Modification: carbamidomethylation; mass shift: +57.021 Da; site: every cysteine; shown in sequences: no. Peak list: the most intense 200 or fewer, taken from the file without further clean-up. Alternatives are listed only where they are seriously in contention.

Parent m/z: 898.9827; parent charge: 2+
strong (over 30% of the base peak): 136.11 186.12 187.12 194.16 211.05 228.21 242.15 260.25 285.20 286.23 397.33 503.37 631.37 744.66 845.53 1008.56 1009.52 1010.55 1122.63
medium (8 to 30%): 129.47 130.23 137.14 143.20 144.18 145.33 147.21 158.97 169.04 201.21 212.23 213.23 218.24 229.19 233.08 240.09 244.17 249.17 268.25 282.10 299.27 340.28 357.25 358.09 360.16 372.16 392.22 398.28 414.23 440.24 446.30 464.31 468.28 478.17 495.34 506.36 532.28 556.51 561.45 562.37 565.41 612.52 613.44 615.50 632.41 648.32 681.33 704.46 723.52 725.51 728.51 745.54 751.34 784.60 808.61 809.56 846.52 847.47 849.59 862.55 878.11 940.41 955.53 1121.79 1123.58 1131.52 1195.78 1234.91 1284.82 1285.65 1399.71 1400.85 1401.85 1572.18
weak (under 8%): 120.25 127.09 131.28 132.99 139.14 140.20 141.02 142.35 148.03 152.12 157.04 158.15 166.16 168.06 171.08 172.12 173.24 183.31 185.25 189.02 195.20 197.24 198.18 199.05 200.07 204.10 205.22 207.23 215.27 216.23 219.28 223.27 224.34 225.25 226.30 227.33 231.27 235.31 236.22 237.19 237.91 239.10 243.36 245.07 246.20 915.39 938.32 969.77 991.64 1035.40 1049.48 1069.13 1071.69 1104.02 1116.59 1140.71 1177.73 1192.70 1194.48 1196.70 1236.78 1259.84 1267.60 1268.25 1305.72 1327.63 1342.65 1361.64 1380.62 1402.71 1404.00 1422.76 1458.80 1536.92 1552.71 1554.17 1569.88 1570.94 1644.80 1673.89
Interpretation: VQGLDYIYTLQGWLK
ID confidence: 0.65
Lower-ranked matches: VQGLDYLYTLQGWLK, 0.30
Peaks accounted for for the first candidate: 147.21 -> y1; 260.25 -> y2; 446.30 -> y3; 503.37 -> y4; 631.37 -> y5; 744.66 -> y6; 845.53 -> y7; 1008.56 -> y8; 1121.79 -> y9; 561.45 -> y9++; 1284.82 -> y10; 1399.71 -> y11; 1569.88 -> y13; 849.59 -> y14++; 228.21 -> b2; 285.20 -> b3; 398.28 -> b4; 242.15 -> y2-H2O; 991.64 -> y8-NH3; 211.05 -> b2-NH3; 268.25 -> b3-NH3; 495.34 -> b5-H2O; 648.32 -> a6; 136.11 -> imm(Y); 632.41 -> y5 iso1; 745.54 -> y6 iso1; 846.52 -> y7 iso1; 1009.52 -> y8 iso1; 1285.65 -> y10 iso1

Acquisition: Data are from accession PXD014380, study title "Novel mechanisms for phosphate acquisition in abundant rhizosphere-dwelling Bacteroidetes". Species: Flavobacterium sp. 316. Sample details: strain: DSM2064 (UW101); treatment: phosphate replete; dose: 1.4 mM KH2PO4; medium: Minimal A medium with glucose. Proteins were cut into peptides with trypsin. Spectra from Orbitrap Fusion ETD. Low-resolution MS/MS; allow 0.5 m/z on fragment masses.